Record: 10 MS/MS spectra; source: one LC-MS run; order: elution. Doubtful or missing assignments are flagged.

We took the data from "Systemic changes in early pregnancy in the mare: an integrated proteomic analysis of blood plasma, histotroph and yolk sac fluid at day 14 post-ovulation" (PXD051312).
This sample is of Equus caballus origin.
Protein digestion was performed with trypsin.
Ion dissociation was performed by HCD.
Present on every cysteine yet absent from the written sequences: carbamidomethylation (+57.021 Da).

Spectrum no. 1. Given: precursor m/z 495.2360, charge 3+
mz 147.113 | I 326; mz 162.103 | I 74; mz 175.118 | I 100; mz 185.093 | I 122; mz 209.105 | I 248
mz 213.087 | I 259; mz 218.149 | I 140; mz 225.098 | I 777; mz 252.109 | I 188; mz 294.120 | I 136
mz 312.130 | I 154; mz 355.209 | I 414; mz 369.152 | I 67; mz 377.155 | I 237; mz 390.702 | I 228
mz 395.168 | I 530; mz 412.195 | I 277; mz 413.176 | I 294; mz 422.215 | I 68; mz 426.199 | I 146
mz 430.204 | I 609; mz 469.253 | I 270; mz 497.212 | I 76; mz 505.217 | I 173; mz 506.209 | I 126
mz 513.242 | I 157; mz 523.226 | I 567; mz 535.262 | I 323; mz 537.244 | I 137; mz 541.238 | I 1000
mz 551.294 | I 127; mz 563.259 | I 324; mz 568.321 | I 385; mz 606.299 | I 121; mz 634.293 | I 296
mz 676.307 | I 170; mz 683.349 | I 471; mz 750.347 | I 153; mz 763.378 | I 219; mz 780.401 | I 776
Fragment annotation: 147.113 = y1; 218.149 = y2; 355.209 = y3; 469.253 = y4; 568.321 = y5; 683.349 = y6; 780.401 = y7; 390.702 = y7 2+; 225.098 = b2; 312.130 = b3; 413.176 = b4; 541.238 = b5; 551.294 = y5-NH3; 763.378 = y7-NH3; 294.120 = b3-H2O; 395.168 = b4-H2O; 523.226 = b5-H2O; 513.242 = a5; 185.093 = int PD-CO; 209.105 = int HA; 213.087 = int PD; 252.109 = int NH; 422.215 = int VNHA; 426.199 = int PDVN; 563.259 = int PDVNH; 634.293 = int PDVNHA
Ranking:
1. HSSTQYPDVNHAK | 0.99
Precursor neutral mass: 1482.686 Da

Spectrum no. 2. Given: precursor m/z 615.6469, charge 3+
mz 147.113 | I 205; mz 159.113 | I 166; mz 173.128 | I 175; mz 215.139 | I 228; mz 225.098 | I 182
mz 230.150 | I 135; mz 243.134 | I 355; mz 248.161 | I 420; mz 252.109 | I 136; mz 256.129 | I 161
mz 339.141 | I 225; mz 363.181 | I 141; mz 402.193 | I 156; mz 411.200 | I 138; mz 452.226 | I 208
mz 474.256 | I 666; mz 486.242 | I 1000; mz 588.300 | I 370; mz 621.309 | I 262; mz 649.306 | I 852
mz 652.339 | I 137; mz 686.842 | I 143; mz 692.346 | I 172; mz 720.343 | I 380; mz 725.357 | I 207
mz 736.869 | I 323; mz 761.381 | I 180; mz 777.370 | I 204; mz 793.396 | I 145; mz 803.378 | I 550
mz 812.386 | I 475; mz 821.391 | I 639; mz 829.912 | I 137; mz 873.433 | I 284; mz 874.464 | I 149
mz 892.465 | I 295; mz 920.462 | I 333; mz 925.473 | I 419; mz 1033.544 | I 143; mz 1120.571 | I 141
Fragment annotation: 147.113 = y1; 248.161 = y2; 474.256 = y4; 588.300 = y5; 725.357 = y6; 363.181 = y6 2+; 812.386 = y7; 925.473 = y8; 486.242 = b5; 649.306 = b6; 720.343 = b7; 821.391 = b8; 411.200 = b8 2+; 920.462 = b9; 1033.544 = b10; 1120.571 = b11; 230.150 = y2-H2O; 803.378 = b8-H2O; 402.193 = b8-H2O 2+; 621.309 = a6; 692.346 = a7; 793.396 = a8; 892.465 = a9; 225.098 = int SH; 252.109 = int HN; 339.141 = int SHN; 452.226 = int ISHN
Ranking:
1. RASGNYATVISHNPETK | 0.99
Precursor neutral mass: 1843.919 Da

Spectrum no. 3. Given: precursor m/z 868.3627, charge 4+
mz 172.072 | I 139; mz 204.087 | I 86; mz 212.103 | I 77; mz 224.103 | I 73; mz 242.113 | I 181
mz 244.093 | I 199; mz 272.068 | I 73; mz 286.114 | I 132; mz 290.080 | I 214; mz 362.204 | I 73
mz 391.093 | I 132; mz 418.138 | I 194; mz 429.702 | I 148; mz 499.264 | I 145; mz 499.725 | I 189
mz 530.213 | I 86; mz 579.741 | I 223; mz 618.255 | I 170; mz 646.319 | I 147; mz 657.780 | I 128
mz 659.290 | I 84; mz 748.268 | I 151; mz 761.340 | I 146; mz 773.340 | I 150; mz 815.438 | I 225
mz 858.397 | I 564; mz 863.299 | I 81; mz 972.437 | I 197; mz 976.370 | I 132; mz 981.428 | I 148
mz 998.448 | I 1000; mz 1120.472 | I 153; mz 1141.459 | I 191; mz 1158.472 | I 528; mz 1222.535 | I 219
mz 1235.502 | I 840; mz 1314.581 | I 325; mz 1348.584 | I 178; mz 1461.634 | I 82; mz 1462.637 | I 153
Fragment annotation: 362.204 = y3; 499.264 = y4; 659.290 = y5; 773.340 = y6; 998.448 = y8; 499.725 = y8 2+; 1158.472 = y9; 579.741 = y9 2+; 1314.581 = y11; 657.780 = y11 2+; 1461.634 = y12; 1120.472 = b10; 1235.502 = b11; 618.255 = b11 2+; 1348.584 = b12; 1462.637 = b13; 981.428 = y8-NH3; 1141.459 = y9-NH3; 242.113 = b3-H2O; 244.093 = int NE; 272.068 = int EC-H2O; 290.080 = int EC; 391.093 = int CDD; 418.138 = int CEQ
Ranking:
1. ASTLDRNSCDDINECEQFGVCPQNCHNTK with an M+1 precursor | 0.90
Precursor neutral mass: 3469.422 Da (M+1 peak)

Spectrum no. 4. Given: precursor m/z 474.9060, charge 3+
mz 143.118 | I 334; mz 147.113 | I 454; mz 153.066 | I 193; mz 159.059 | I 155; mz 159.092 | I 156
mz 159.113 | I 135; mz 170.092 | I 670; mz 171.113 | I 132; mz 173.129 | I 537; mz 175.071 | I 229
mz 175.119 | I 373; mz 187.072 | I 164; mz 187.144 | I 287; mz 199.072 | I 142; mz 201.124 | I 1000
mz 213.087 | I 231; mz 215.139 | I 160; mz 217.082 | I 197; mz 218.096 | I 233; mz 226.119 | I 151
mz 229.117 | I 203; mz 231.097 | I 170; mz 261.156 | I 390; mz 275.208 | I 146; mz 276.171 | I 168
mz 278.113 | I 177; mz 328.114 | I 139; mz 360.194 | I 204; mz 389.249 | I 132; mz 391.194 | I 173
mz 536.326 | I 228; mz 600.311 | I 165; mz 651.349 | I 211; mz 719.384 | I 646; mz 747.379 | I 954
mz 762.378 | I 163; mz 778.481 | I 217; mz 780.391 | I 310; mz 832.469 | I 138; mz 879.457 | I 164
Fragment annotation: 147.113 = y1; 261.156 = y2; 389.249 = y3; 536.326 = y4; 651.349 = y5; 780.391 = y6; 879.457 = y7; 762.378 = y6-H2O; 218.096 = a2
Ranking:
1. NMQGLVEDFKNK | 0.99
Precursor neutral mass: 1421.696 Da

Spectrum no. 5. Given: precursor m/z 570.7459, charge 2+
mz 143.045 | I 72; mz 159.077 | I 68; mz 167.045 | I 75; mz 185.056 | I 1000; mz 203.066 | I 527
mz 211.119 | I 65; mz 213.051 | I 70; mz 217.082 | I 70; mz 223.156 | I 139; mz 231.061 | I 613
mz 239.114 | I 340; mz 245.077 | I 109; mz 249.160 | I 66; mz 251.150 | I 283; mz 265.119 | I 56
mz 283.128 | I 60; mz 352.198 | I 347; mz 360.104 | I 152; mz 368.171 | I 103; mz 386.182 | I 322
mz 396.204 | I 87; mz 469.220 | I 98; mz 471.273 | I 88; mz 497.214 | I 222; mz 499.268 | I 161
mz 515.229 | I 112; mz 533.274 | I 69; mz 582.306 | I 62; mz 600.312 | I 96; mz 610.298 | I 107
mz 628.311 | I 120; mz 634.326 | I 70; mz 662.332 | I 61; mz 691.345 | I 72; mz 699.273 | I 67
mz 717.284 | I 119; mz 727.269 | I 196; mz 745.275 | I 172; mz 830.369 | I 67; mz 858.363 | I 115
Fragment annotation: 283.128 = y2; 533.274 = y4; 634.326 = y5; 231.061 = b2; 360.104 = b3; 745.275 = b6; 858.363 = b7; 265.119 = y2-H2O; 213.051 = b2-H2O; 727.269 = b6-H2O; 203.066 = a2; 717.284 = a6; 830.369 = a7; 352.198 = int THL; 368.171 = int FTH-H2O; 386.182 = int FTH; 499.268 = int FTHL; 515.229 = int EFTH
Ranking:
1. DDEFTHLYT | 0.99
Precursor neutral mass: 1139.477 Da

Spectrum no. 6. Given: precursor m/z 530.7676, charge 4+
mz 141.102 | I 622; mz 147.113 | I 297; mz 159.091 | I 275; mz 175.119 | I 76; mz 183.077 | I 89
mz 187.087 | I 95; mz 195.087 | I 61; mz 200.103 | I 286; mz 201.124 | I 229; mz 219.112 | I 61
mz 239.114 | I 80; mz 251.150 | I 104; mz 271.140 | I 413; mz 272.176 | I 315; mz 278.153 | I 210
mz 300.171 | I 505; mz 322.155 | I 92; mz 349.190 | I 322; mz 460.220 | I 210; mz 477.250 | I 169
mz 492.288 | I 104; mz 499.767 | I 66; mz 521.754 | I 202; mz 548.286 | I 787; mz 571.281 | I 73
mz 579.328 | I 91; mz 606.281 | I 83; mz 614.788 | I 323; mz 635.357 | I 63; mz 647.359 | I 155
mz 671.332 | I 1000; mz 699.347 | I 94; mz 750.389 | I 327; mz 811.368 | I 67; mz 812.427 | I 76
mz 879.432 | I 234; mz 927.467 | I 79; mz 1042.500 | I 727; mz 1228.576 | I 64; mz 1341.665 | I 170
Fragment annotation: 147.113 = y1; 278.153 = y2; 349.190 = y3; 477.250 = y4; 548.286 = y5; 647.359 = y6; 300.171 = b2; 499.767 = b7 2+; 1341.665 = b10; 671.332 = b10 2+; 460.220 = y4-NH3; 272.176 = a2; 200.103 = int AQ; 271.140 = int AQA; 159.091 = Imm-W
Ranking:
1. IWYEHRLIDDMVAQAMK with an M+1 precursor | 0.99
Precursor neutral mass: 2119.041 Da (M+1 peak)

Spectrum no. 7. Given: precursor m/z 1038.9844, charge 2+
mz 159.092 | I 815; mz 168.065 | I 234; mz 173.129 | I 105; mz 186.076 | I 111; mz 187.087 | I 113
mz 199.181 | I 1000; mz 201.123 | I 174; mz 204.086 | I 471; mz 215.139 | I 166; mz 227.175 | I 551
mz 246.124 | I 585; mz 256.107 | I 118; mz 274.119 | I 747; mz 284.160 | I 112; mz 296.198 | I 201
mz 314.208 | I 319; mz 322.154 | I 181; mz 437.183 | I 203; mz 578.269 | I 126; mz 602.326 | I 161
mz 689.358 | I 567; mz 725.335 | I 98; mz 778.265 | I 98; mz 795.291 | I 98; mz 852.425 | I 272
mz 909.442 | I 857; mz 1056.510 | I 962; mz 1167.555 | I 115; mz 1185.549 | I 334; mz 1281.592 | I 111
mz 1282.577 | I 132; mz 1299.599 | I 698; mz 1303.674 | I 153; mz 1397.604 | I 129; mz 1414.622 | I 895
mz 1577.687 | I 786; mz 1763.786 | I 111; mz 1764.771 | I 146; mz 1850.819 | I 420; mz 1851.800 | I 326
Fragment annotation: 602.326 = y5; 689.358 = y6; 852.425 = y7; 909.442 = y8; 1056.510 = y9; 1185.549 = y10; 1299.599 = y11; 1414.622 = y12; 1577.687 = y13; 227.175 = b2; 314.208 = b3; 1281.592 = y11-H2O; 1282.577 = y11-NH3; 1397.604 = y12-NH3; 296.198 = b3-H2O; 199.181 = a2; 173.129 = int IS-CO; 201.123 = int IS; 246.124 = int SW-CO; 256.107 = int SW-H2O; 274.119 = int SW; 437.183 = int SWY; 159.092 = Imm-W
Ranking:
1. LISWYDNEFGYSNRVVD | 0.99
Precursor neutral mass: 2075.954 Da

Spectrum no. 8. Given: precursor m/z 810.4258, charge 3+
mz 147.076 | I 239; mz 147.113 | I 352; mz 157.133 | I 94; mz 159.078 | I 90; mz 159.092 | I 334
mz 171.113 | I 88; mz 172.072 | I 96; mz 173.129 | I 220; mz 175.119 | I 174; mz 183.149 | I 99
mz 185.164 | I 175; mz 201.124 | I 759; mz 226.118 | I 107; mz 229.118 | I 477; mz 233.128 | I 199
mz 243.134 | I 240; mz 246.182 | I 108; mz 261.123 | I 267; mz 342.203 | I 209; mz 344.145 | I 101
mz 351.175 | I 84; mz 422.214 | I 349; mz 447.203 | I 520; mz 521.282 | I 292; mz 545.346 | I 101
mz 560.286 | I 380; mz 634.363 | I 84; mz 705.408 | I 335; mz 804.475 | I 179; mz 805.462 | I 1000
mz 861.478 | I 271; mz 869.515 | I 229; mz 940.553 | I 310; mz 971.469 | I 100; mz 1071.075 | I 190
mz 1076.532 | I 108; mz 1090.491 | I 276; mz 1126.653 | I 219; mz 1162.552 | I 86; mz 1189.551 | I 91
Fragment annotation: 147.113 = y1; 246.182 = y2; 545.346 = y4; 805.462 = y6; 351.175 = b3; 422.214 = b4; 521.282 = b5; 634.363 = b6; 705.408 = b7; 804.475 = b8; 447.203 = int PYW; 560.286 = int IPYW; 159.092 = Imm-W
Ranking:
1. VNHAVLAVGYGEENGIPYWIVK with an M+1 precursor | 0.80
2. VNHAVLAVGYGEEN(deam)GIPYWIVK | 0.20
Precursor neutral mass: 2428.256 Da (M+1 peak)

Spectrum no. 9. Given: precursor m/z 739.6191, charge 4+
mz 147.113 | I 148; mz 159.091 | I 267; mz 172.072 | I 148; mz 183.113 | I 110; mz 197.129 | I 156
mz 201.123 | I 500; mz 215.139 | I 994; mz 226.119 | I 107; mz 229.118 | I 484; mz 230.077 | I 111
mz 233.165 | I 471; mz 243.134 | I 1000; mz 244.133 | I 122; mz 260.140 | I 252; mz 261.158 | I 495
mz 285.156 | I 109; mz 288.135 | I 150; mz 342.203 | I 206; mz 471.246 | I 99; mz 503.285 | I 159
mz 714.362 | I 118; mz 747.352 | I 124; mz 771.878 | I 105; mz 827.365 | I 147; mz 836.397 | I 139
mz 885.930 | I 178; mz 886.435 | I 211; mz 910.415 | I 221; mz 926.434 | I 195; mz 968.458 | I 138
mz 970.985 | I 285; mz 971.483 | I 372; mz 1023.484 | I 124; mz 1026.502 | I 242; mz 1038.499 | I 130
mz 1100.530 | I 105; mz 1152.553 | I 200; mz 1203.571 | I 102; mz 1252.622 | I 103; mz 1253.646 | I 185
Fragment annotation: 147.113 = y1; 261.158 = y2; 503.285 = y4; 747.352 = y6; 910.415 = y7; 1152.553 = y9; 714.362 = y11 2+; 771.878 = y12 2+; 836.397 = y13 2+; 885.930 = y14 2+; 970.985 = y16 2+; 1100.530 = y18 2+; 243.134 = b2; 342.203 = b3; 471.246 = b4; 886.435 = b8; 1026.502 = y17-NH3 2+; 215.139 = a2; 172.072 = int GN; 201.123 = int EV-CO; 229.118 = int EV; 285.156 = int LGN; 971.483 = y16 2+ M+1
Ranking:
1. LEVELGNMQGLVEDFKNKYEDEINK with an M+1 precursor | 0.99
Precursor neutral mass: 2954.447 Da (M+1 peak)

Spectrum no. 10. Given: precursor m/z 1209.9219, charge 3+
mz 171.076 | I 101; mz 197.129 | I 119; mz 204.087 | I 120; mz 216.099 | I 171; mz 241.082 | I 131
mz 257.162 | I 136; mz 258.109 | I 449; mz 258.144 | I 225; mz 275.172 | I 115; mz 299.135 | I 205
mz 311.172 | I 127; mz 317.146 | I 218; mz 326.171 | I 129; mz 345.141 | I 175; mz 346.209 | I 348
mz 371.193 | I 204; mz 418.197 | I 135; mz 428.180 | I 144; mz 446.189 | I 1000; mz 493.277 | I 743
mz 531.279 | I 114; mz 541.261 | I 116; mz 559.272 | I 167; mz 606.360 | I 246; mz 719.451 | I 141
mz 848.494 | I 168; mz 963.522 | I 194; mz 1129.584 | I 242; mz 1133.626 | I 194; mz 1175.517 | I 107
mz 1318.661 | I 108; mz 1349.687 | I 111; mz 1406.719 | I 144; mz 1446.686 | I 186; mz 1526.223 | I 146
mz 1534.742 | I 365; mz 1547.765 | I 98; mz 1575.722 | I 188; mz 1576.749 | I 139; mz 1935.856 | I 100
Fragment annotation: 275.172 = y2; 346.209 = y3; 493.277 = y4; 606.360 = y5; 719.451 = y6; 848.494 = y7; 963.522 = y8; 1133.626 = y10; 1349.687 = y12; 1406.719 = y13; 1534.742 = y27 2+; 317.146 = b3; 446.189 = b4; 559.272 = b5; 257.162 = y2-H2O; 258.144 = y2-NH3; 1526.223 = y27-NH3 2+; 171.076 = b2-H2O; 299.135 = b3-H2O; 428.180 = b4-H2O; 541.261 = b5-H2O; 418.197 = a4; 531.279 = a5; 197.129 = int PV; 216.099 = int SQ; 258.109 = int QE; 311.172 = int PVN; 345.141 = int SQE; 371.193 = int QEI
Ranking:
1. TSQEIPVNIRFCLEGMEESGSEGLDELIFAQK with an M+1 precursor | 0.90
Precursor neutral mass: 3626.744 Da (M+1 peak)